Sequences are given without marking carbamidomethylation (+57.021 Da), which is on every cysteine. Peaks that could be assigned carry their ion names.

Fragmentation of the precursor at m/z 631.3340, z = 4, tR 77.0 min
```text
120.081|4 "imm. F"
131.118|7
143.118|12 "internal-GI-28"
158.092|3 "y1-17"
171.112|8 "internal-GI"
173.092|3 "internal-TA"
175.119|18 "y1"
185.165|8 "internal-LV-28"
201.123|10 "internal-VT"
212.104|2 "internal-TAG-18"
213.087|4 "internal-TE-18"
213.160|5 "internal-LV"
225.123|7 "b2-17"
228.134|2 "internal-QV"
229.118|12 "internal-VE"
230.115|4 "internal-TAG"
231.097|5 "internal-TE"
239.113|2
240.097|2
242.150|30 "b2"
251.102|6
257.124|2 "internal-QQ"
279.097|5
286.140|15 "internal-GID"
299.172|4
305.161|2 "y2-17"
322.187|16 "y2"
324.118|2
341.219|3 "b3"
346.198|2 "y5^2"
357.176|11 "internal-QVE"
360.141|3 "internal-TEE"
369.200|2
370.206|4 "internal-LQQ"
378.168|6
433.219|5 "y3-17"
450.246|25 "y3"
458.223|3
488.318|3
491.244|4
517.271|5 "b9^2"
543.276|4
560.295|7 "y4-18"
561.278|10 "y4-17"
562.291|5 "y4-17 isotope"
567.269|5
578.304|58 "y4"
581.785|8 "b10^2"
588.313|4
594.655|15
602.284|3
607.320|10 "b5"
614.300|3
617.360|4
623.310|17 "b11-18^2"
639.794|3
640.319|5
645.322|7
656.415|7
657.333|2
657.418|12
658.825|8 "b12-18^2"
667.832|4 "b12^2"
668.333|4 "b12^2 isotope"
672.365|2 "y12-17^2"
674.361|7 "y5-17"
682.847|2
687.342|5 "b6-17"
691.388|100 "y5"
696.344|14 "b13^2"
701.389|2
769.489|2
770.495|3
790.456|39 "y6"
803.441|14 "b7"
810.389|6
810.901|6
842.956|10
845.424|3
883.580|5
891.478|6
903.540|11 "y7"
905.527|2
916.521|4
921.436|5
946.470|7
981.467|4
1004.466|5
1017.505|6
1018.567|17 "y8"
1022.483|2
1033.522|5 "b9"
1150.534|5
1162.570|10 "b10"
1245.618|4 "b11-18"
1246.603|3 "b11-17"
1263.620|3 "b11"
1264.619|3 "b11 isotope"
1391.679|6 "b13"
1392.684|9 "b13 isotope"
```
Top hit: LQVEHPVTEETAGIDLVLQQFR
Confidence: almost certain
Molecular formula: C112H180N30O36
Calculated mass: 2521.3177 Da
Precursor mass error: -4.3 ppm
Bond coverage: 17 of 21
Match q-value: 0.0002
Species: Mycobacterium tuberculosis
Observed mass: 2521.307 Da

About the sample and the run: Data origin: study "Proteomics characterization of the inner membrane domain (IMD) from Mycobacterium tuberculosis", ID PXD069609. Biological source: Mycobacterium tuberculosis TBR27. Membrane fractions pelleted, SDS-PAGE short run, in-gel trypsin digestion; nanoLC on C18 column, 150 min gradient, Q Exactive DDA, HCD. Protease: trypsin. Spectra from Q Exactive.